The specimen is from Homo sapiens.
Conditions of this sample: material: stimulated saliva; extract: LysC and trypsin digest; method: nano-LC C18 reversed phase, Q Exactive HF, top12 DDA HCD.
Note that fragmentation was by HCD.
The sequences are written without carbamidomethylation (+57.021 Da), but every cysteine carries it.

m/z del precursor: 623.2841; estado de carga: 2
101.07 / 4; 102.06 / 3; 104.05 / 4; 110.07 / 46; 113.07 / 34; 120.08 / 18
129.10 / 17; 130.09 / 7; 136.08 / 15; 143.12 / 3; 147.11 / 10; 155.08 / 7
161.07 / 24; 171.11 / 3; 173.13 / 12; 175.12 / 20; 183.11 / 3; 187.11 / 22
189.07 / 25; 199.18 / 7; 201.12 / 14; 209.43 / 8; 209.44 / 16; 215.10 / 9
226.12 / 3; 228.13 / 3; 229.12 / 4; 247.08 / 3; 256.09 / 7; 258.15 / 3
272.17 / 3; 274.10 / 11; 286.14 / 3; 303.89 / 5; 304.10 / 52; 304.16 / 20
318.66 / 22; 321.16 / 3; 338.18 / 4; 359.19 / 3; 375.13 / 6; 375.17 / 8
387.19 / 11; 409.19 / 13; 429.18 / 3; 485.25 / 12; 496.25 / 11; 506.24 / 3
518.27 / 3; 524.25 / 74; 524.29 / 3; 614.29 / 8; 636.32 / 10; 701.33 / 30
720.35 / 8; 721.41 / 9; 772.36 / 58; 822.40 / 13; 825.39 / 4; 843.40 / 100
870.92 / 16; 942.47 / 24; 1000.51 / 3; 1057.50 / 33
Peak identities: y1 at 175.12; y2 at 338.18; y3 at 485.25; y4 at 614.29; y5 at 701.33; y6 at 772.36; y7 at 843.40; y8 at 942.47; y9 at 1057.50; b2 at 189.07; b3 at 304.10; y2-NH3 at 321.16; y7-H2O at 825.39; a2 at 161.07; int VA-CO at 143.12; int VA at 171.11; int DV-CO at 187.11; int DV at 215.10; int MD at 247.08; int DVA at 286.14; imm. E at 102.06; imm. M at 104.05; imm. F at 120.08; imm. Y at 136.08
Candidate: GMDVAASEFYR
Probability correct: 99%
Elemental formula: C54H80N14O18S; Explained intensity: 51%; Neutral mass: 1244.554 Da; Order not shown by the fragments: G1-M2